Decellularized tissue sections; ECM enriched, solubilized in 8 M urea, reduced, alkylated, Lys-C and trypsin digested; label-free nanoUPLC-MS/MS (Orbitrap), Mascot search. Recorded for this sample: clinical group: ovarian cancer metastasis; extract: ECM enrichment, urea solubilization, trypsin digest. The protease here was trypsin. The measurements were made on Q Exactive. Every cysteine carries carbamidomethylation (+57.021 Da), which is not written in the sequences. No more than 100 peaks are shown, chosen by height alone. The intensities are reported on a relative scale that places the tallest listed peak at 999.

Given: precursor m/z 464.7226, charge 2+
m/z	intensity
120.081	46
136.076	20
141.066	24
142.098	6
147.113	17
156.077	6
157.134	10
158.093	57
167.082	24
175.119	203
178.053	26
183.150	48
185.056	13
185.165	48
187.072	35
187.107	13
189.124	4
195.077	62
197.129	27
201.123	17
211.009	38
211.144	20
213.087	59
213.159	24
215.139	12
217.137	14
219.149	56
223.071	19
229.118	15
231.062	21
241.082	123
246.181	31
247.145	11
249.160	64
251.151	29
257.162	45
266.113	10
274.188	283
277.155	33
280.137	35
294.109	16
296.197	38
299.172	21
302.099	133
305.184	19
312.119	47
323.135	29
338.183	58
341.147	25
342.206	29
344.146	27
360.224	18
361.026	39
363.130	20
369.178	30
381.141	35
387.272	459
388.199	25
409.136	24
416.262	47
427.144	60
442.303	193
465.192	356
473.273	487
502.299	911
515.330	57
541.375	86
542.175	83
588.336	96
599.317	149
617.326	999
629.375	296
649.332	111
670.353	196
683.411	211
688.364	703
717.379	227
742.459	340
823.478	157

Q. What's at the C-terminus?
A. That is arginine (R).

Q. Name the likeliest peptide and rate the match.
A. [Gln->pyro-Glu]-QEADDIVR
P(correct): 0.99
Could also be: none in contention

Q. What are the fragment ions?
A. [(175.119, "y1 +R"), (274.188, "y2 +V"), (387.272, "y3 +I"), (502.299, "y4 +D"), (617.326, "y5 +D"), (688.364, "y6 +A"), (241.082, "b2 +[Gln->pyro-Glu]-QE"), (312.119, "b3 +A"), (427.144, "b4 +D"), (542.175, "b5 +D"), (158.093, "y1-NH3"), (257.162, "y2-NH3"), (599.317, "y5-H2O"), (670.353, "y6-H2O"), (223.071, "b2-H2O"), (294.109, "b3-H2O"), (409.136, "b4-H2O"), (213.087, "a2"), (185.165, "internal-IV-CO"), (187.072, "internal-AD"), (201.123, "internal-DI-CO"), (213.159, "internal-IV"), (229.118, "internal-DI"), (231.062, "internal-DD"), (302.099, "internal-ADD"), (344.146, "internal-DDI")]

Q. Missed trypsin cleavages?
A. None present.

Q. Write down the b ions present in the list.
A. b2, b3, b4 and b5.

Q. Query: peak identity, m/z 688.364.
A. The annotation at m/z 688.364 is y6, which stands for the last 6 residues (ADDIVR), charge 1+.